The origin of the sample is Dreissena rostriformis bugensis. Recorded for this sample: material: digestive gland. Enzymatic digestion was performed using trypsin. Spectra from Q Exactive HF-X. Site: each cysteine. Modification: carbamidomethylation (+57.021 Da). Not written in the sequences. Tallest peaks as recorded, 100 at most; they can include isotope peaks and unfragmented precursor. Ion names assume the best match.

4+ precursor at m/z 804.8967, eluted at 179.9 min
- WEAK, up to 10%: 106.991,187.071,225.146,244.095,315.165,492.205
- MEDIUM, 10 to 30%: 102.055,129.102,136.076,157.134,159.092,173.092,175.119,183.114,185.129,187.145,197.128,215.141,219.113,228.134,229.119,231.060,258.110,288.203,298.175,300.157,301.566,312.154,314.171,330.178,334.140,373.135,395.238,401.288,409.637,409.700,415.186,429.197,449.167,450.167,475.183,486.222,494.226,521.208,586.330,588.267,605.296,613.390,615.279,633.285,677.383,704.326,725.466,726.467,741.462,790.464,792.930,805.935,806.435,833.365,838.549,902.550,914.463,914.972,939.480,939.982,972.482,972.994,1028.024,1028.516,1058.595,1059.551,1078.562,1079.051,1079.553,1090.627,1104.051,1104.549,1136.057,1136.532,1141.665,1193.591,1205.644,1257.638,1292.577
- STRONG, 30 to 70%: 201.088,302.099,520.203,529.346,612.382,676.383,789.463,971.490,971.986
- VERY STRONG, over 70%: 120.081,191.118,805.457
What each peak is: y1 175.12, y2 288.20, y3 401.29, y4 529.35, y5 676.38, y6 789.46, y6^2+ 395.24, y7 902.55, y9 1090.63, y10 1205.64, y15^2+ 914.46, y16^2+ 971.49, y17^2+ 1028.02, y19^2+ 1136.06, b2 219.11, b3 334.14, b4 449.17, b5 520.20, b6 633.29, b7 704.33, b8 833.37, y5-CH4SO 612.38, y5-NH3^2+ 330.18, y6-CH4SO 725.47, y7-CH4SO 838.55, y10-CH4SO 1141.67, y16-CH4SO^2+ 939.48, b6-H2O 615.28, a2 191.12, a6 605.30, int. AI-CO 157.13, int. AE-CO 173.09, int. AI 185.13, int. DA 187.07, int. TL-CO 187.15, int. TL-H2O 197.13, int. AE 201.09, int. TL 215.14, int. LN 228.13, int. LD 229.12, int. DD 231.06, int. NE 244.10, int. DAI 300.16, int. DDA 302.10, int. IAE 314.17, int. DDAI 415.19, int. AELD 429.20, int. DSYK 494.23, E immonium 102.06, F immonium 120.08, Y immonium 136.08, b4 iso1 450.17, b5 iso1 521.21, y5-CH4SO iso1 613.39, y5 iso1 677.38, y6-CH4SO iso1 726.47, y6 iso1 790.46, y15^2+ iso1 914.97, y16-CH4SO^2+ iso1 939.98, y16^2+ iso1 971.99, y16^2+ iso2 972.48
Peptide: AFDDAIAELDTLNEDSYKDSTLIM[Oxidation]QLLR (very high, 99%)
PTMs: oxidation on M24 | Calculated monoisotopic mass: 3215.5544 Da | Explained intensity: 70% | Backbone bonds with an ion: 20 of 27 | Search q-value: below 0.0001 | Order not shown by the fragments: A1-F2, D10-T11, E14-K18, S20-T21